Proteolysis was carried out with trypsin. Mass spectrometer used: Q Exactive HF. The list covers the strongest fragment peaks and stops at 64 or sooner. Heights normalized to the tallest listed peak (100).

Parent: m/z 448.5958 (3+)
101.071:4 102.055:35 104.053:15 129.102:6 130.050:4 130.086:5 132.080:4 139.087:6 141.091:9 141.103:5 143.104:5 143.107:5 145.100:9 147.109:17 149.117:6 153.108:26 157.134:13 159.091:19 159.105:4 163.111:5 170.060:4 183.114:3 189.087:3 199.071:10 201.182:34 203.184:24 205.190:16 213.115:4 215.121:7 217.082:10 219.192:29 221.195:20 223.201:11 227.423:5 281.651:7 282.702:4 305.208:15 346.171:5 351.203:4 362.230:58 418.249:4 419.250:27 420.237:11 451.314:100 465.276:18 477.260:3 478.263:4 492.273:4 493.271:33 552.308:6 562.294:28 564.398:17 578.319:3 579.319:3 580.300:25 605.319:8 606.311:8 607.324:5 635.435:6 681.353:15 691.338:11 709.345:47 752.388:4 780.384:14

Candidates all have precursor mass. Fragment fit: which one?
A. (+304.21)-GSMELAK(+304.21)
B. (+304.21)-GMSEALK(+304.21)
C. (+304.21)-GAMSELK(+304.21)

Selected: B, (+304.21)-GMSEALK(+304.21).

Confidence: confident
Annotation: 451.314 [y1], 362.230 [b1], 709.345 [b4], 102.055 [E immonium], 493.271 [b2], 562.294 [b3-H2O], 580.300 [b3], 465.276 [a2], 564.398 [y2], 305.208 [tag ion], 104.053 [M immonium], 681.353 [a4], 780.384 [b5], 691.338 [b4-H2O], 199.071 [int SE-H2O], 217.082 [int SE], 635.435 [y3], 552.308 [a3], 282.702 [y2++], 752.388 [a5], 189.087 [int SE-CO]